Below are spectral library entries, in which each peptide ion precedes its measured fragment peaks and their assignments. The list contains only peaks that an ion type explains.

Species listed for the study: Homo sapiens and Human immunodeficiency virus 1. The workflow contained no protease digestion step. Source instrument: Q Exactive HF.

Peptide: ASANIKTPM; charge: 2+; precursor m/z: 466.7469
70.07|999 [imm P] 74.06|204 [imm T]
84.08|481 [imm K-NH3] 86.10|962 [imm L/I]
131.08|409 [a2] 141.07|127 [b2-H2O]
159.08|439 [b2] 212.10|228 [b3-H2O]
247.11|832 [y2] 348.16|126 [y3]
457.28|116 [int NIKT] 476.25|161 [y4]
Match probability: 0.98

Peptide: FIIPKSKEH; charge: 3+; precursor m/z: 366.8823
84.08|73 [imm K-NH3] 86.10|424 [imm L/I]
110.07|101 [imm H] 120.08|586 [imm F]
156.08|119 [y1] 183.15|22 [int IP-CO]
199.18|102 [int II-CO] 211.14|17 [int IP]
216.13|11 [int KS] 226.15|67 [int PK]
227.17|20 [int II] 233.16|271 [a2]
250.63|13 [y4++] 261.16|62 [b2]
267.11|15 [y2-H2O] 285.12|16 [y2]
482.23|12 [y4-H2O] 500.24|104 [y4]
570.32|18 [int PKSKE] 628.34|91 [y5]
707.38|68 [y6-H2O] 725.39|999 [y6]
820.46|17 [y7-H2O] 838.48|211 [y7]
951.56|17 [y8]
Match probability: 0.99

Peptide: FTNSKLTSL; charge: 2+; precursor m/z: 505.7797
74.06|141 [imm T] 84.08|143 [imm K-NH3]
86.10|999 [imm L/I] 120.08|831 [imm F]
132.10|139 [y1] 201.12|94 [y2-H2O]
219.13|144 [y2] 221.13|401 [a2]
249.12|148 [b2] 648.39|48 [y6]
762.43|147 [y7]
Match probability: 0.95

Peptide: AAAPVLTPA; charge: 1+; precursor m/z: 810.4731
115.09|20 [a2] 169.13|64 [int PV-CO]
187.11|154 [y2] 197.13|119 [int PV]
214.12|21 [b3] 215.14|17 [int LT]
240.13|18 [int AAP] 268.17|81 [int APV]
288.16|113 [y3] 310.21|352 [int PVL]
311.17|49 [b4] 339.20|76 [int AAPV]
381.25|127 [int APVL] 382.24|60 [a5]
383.23|109 [y4-H2O] 401.24|19 [y4]
410.24|304 [b5] 411.26|380 [int PVLT]
482.30|221 [y5-H2O] 495.33|127 [a6]
523.32|429 [b6] 579.35|205 [y6-H2O]
596.38|229 [a7] 597.36|320 [y6]
606.36|875 [b7-H2O] 624.37|999 [b7]
650.39|28 [y7-H2O] 668.40|53 [y7]
703.41|28 [b8-H2O] 721.42|24 [b8]
792.46|166 [precursor-H2O]
Match probability: 0.99